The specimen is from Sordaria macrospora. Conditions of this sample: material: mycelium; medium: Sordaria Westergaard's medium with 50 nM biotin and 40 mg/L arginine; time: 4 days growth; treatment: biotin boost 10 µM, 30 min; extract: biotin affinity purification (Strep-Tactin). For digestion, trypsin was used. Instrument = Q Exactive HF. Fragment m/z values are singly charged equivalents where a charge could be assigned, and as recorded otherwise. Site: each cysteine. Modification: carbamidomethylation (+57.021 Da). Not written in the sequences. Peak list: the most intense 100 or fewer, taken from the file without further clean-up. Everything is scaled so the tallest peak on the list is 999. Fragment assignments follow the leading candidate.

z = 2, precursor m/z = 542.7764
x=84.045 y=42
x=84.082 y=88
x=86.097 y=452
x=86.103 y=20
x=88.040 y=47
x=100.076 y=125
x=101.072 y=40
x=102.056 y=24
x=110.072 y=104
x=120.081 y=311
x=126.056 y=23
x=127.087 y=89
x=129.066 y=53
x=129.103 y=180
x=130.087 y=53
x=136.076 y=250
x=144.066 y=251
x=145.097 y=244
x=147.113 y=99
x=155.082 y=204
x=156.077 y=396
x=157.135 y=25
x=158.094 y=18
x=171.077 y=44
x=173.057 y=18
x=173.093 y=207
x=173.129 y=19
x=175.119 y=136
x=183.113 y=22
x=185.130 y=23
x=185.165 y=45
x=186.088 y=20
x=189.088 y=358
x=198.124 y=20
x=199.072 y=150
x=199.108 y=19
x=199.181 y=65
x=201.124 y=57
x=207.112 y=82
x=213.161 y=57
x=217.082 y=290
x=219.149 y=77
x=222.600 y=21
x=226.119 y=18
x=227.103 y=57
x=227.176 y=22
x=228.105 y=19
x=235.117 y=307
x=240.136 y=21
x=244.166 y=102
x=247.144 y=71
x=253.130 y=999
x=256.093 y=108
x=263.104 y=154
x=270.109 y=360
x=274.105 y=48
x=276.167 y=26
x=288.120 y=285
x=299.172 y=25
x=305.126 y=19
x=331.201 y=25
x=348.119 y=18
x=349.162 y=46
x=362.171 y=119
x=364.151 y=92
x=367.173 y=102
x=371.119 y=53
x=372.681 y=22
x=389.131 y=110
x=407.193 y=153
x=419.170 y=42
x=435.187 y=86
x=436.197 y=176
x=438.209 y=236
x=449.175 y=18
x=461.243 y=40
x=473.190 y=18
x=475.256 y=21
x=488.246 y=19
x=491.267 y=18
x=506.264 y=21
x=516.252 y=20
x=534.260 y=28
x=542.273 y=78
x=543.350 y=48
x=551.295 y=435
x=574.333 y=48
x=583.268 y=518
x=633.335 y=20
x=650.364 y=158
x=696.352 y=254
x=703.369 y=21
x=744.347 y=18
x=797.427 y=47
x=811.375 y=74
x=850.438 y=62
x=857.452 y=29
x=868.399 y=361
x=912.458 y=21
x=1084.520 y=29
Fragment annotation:
y1+ +H	156.077
y2+ +P	253.130
y3+ +N	367.173
y4+ +A	438.209
y5+ +L	551.295
y6+ +V	650.364
y7+ +F	797.427
y8+ +D	912.458
b2+ +AT	173.093
b3+ +D	288.120
b4+ +F	435.187
b5+ +V	534.260
y2-H2O+	235.117
y3-H2O+	349.162
y6-NH3+	633.335
b2-H2O+	155.082
b3-H2O+	270.109
a2+	145.097
a4+	407.193
a5+	506.264
internal LA-CO	157.135
internal AN-CO	158.094
internal LA	185.130
internal VL-CO	185.165
internal AN	186.088
internal TD-CO	189.088
internal TD-H2O	199.072
internal VL	213.161
internal TD	217.082
internal FV-CO	219.149
internal FV	247.144
internal DF	263.104
internal LAN	299.172
internal DFV	362.171
internal TDF	364.151
internal DFVL	475.256
immonium L/I	86.097
immonium D	88.040
immonium H	110.072
immonium F	120.081
Match: ATDFVLANPH
Match confidence: confident, 99%
Modifications: none; Elemental formula: C49H73N13O15; Intensity explained: 61%; Bond coverage: 8 of 9; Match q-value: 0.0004; Protein: 4-amino-5-hydroxymethyl-2-methylpyrimidine phosphate synthase (SMACR_07852, A0A8S8ZRN8); Location: 227-236; Organism: Sordaria macrospora; Neutral mass: 1083.538 Da; Termini: one end was not made by the enzyme; Residues whose order the peaks leave open: A1-T2